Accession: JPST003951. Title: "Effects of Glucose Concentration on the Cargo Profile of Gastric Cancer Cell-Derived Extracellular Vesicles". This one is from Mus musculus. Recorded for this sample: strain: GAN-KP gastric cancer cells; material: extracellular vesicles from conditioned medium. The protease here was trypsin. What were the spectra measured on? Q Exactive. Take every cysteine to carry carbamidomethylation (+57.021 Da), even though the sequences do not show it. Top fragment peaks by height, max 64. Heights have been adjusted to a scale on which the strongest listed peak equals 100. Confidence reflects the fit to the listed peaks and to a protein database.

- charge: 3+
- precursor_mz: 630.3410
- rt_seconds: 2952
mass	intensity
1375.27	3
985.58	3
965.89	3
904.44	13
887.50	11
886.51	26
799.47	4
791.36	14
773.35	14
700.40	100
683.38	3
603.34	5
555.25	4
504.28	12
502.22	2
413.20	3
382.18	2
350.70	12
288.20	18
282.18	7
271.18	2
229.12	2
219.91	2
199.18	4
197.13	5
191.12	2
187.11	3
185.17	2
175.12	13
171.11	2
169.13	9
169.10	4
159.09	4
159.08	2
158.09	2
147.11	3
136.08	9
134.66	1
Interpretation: EDKEAFAIVSVPVSEIR
Assignment confidence: very strong, 99%
Other possibilities: none close
Monoisotopic mass: 1887.9942 Da; Share of listed intensity explained: 81%; Protein: Inositol 1,4,5-trisphosphate-gated calcium channel ITPR3 (Itpr3, P70227); Position in protein: 424-440; Protein's organism: Mus musculus; Measured neutral mass: 1888.001 Da
What each peak is: 175.12 y1; 288.20 y2; 504.28 y4; 603.34 y5; 700.40 y6; 350.70 y6^2+; 799.47 y7; 886.51 y8; 985.58 y9; 502.22 b4; 791.36 b7; 904.44 b8; 158.09 y1-NH3; 271.18 y2-NH3; 683.38 y6-NH3; 773.35 b7-H2O; 169.10 internal VS-H2O; 169.13 internal VP-CO; 187.11 internal VS; 197.13 internal VP; 413.20 internal PVSE